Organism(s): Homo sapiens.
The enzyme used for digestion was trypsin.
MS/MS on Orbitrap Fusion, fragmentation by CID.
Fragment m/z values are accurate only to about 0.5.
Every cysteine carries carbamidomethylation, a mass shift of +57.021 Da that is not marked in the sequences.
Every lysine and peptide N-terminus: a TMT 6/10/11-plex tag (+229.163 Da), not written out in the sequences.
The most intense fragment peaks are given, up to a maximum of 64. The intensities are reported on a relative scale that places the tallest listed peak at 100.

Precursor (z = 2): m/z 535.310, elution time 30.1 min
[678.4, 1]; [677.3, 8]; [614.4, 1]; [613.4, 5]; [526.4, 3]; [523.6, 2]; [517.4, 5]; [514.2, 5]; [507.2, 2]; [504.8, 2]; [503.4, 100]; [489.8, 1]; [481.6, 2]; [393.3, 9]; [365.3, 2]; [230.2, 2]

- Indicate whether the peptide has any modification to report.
  Nope.

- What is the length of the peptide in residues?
  Peptide length = 7 residues.

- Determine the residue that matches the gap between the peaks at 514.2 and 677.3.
  Observed difference: 163.1. Matching residue: tyrosine (Y). Residue mass: 163.1.

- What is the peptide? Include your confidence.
  RAGYAFR
Match confidence: 0.90

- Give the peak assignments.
  393.3 y3, 514.2 b3, 526.4 parent-H2O 2+, 613.4 y5, 614.4 y5 iso1, 677.3 b4, 678.4 b4 iso1

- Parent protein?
  Unconventional myosin-Ib (MYO1B, O43795), residues 629 to 635.

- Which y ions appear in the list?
  y3 and y5.

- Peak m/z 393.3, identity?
  The m/z 393.3 peak is y3, meaning the last 3 residues (AFR), charge 1+.